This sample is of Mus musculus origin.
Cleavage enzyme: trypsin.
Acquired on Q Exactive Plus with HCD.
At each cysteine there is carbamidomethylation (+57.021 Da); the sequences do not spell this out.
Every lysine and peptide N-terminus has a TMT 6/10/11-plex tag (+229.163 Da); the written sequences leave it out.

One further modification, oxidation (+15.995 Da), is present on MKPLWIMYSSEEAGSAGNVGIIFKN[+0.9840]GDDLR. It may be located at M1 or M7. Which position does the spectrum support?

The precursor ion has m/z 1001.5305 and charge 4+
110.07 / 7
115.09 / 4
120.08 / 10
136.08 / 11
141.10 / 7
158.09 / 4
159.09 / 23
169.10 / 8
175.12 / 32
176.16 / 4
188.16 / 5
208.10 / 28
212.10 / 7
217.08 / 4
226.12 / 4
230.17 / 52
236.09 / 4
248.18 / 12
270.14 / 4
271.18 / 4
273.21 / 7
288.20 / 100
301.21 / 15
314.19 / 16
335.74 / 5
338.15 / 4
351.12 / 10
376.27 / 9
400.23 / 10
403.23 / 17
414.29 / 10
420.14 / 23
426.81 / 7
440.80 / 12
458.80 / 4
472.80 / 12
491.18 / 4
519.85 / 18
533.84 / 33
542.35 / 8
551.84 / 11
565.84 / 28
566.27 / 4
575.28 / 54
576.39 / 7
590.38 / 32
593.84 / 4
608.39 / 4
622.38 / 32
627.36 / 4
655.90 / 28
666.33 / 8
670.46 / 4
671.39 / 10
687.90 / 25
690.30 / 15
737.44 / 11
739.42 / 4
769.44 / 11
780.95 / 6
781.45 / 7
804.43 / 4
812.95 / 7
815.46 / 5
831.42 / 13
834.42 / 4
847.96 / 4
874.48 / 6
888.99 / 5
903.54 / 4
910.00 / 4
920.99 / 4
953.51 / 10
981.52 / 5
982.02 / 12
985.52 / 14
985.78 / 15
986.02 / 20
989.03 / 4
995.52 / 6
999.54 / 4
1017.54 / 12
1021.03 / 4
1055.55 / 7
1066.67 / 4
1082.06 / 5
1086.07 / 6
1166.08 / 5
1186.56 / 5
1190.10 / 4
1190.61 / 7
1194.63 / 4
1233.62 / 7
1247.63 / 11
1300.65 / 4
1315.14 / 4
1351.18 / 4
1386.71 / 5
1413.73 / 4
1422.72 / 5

b4 2+ at 472.80, b5 2+ at 565.84 and b6 2+ at 622.38 can be matched with the modification on M1, but not with it on M7. M[+15.9949]KPLWIMYSSEEAGSAGNVGIIFKN[+0.9840]GDDLR, with M1 as the site.

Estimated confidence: 98%
What each peak is: 175.12 (y1); 288.20 (y2); 403.23 (y3); 575.28 (y5); 690.30 (y6); 1194.63 (y8); 739.42 (y11 2+); 874.48 (y14 2+); 910.00 (y15 2+); 953.51 (y16 2+); 982.02 (y17 2+); 1017.54 (y18 2+); 1082.06 (y19 2+); 1190.10 (y21 2+); 1233.62 (y22 2+); 1315.14 (y23 2+); 472.80 (b4 2+); 565.84 (b5 2+); 622.38 (b6 2+); 687.90 (b7 2+); 769.44 (b8 2+); 812.95 (b9 2+); 920.99 (b11 2+); 985.52 (b12 2+); 1021.03 (b13 2+); 158.09 (y1-NH3); 271.18 (y2-NH3); 670.46 (b2-CH4SO); 1066.67 (b5-CH4SO); 804.43 (b9-NH3 2+); 217.08 (int. SE); 120.08 (F immonium); 136.08 (Y immonium); 159.09 (W immonium); 230.17 (cleaved tag); 986.02 (b12 2+ 13C); 1190.61 (y21 2+ 13C)